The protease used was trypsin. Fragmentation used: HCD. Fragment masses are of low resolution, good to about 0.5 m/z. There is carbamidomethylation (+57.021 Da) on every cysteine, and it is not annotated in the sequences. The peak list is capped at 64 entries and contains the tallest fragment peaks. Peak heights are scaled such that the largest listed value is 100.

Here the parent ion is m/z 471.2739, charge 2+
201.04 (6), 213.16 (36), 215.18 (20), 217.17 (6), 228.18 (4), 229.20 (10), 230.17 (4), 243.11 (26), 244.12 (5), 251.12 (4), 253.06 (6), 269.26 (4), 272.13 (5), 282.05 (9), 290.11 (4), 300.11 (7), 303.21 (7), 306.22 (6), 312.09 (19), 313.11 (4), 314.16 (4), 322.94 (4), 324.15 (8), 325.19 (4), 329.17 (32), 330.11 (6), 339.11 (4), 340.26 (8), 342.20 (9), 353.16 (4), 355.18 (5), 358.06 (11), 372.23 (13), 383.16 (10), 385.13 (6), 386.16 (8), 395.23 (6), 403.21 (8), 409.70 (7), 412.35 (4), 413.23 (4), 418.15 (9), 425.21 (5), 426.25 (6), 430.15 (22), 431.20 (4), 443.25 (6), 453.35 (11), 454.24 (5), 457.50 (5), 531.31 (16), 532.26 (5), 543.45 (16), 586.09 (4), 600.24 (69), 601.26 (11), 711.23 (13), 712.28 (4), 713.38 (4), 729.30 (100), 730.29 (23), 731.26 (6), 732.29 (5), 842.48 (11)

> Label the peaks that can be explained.
329.17 (y3 +PGR), 430.15 (y4 +T), 543.45 (y5 +L), 600.24 (y6 +G), 729.30 (y7 +E), 842.48 (y8 +L), 213.16 (b2 +VL), 342.20 (b3 +E), 215.18 (y2-17), 312.09 (y3-17), 324.15 (b3-18), 314.16 (a3), 431.20 (y4 isotope), 601.26 (y6 isotope), 730.29 (y7 isotope)

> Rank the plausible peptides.
VLEGLTPGR
Certainty: 99%

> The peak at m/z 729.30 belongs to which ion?
Ion y7 is the peak at m/z 729.30: the last 7 residues (EGLTPGR), charge 1+.

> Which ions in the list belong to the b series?
b2 and b3.

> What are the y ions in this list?
y3, y4, y5, y6, y7 and y8.